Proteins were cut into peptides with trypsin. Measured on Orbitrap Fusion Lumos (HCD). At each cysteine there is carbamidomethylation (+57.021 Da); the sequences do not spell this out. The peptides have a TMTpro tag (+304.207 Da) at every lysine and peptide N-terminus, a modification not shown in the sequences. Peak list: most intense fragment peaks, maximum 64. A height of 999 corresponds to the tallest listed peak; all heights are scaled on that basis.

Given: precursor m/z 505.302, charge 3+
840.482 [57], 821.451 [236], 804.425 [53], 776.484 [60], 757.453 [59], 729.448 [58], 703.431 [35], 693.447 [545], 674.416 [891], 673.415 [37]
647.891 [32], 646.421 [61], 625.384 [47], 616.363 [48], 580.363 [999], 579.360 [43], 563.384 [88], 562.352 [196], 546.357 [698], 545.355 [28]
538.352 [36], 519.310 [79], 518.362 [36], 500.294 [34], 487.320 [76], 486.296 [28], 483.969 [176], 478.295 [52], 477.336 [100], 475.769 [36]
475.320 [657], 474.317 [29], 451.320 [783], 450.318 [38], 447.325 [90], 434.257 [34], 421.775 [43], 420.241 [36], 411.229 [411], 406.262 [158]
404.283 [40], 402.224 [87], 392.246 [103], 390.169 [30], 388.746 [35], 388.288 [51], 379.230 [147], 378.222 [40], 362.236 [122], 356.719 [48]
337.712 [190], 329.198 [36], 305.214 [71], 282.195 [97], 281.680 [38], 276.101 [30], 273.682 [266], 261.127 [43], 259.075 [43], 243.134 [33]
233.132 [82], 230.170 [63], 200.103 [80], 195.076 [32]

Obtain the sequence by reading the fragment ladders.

Converting the precursor at m/z 505.302 (3+) to neutral mass gives 1512.884 Da.

y ions, from the C-terminus, starting at water plus a proton (19.018):
y1 451.320: +432.302 = K(+304.21)
y2 580.363: +129.043 = E
y3 693.447: +113.084 = L/I
y4 840.482: +147.035 = M(+15.99)
Difference between MH+ and the last y ion: 673.41 = unidentified residues

b series, N-terminal residue first, counted from a proton (1.007):
b1 362.236: +361.229 = G with the terminal +304.21
b2 475.320: +113.084 = L/I
b3 546.357: +71.037 = A
b4 674.416: +128.059 = Q
b5 821.451: +147.035 = M(+15.99)
Interval from the last b ion to the full peptide (MH+ less H2O): 674.43 = unidentified residues

For the matched peptide, GIAQM[+15.9949]LEK, the calculated mass is 1512.883 Da. The ladders do not distinguish L from I.

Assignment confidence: 0.99
What each peak is: y2 at 580.363; b4 at 674.416; y1 at 451.320; b3 at 546.357; b2 at 475.320; y3 at 693.447; b5 at 821.451; y2-H2O at 562.352; parent-CH4SO(3+) at 483.969; b1 at 362.236; a2 at 447.325; internal M[+15.9949]L-CO at 233.132; internal AQ at 200.103; tag ion at 305.214; a4 at 646.421; y4-CH4SO at 776.484; parent(2+) at 757.453; y4 at 840.482; b5-NH3 at 804.425; internal M[+15.9949]L at 261.127; y2-H2O(2+) at 281.680; y5-H2O(2+) at 475.769; a3 at 518.362; internal LE at 243.134; internal QM[+15.9949] at 276.101; internal M[+15.9949]LE at 390.169